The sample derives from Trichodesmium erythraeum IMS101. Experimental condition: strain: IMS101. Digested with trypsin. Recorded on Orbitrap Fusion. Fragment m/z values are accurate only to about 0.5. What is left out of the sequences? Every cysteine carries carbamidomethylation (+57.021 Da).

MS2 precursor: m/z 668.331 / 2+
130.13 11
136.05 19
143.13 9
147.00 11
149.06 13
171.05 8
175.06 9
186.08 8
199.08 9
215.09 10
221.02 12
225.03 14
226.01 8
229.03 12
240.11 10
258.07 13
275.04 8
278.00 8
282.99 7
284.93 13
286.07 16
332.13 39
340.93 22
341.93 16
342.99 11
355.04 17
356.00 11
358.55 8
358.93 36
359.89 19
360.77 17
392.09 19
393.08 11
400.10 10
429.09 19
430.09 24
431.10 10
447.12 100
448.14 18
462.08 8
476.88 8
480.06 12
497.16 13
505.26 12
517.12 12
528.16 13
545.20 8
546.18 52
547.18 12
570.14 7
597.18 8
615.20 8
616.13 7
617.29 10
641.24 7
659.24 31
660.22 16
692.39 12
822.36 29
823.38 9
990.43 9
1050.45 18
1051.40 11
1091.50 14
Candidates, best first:
1) DGINNYLVN[Deamidated]GQK - 99%
Modifications: deamidation on N9
Matched intensity: 46%
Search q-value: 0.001
Protein: Uncharacterized protein (Tery_1943, Q113X7)
Position in protein: 281-292
Assigned peaks: 447.12: y(4); 546.18: y(5); 332.13: y(3); 822.36: y(7); 430.09: y(4)-NH3; 429.09: y(4)-H2O; 136.05: immonium Y; 448.14: y(4) isotope; 1050.45: y(9); 286.07: b(3); 258.07: a(3) or y(2)-NH3; 528.16: y(5)-H2O; 497.16: b(5)-NH3; 547.18: y(5) isotope; 1051.40: y(9) isotope; 147.00: y(1); 400.10: b(4); 431.10: y(4)-NH3 isotope; 823.38: y(7) isotope; 275.04: y(2); 641.24: y(6)-H2O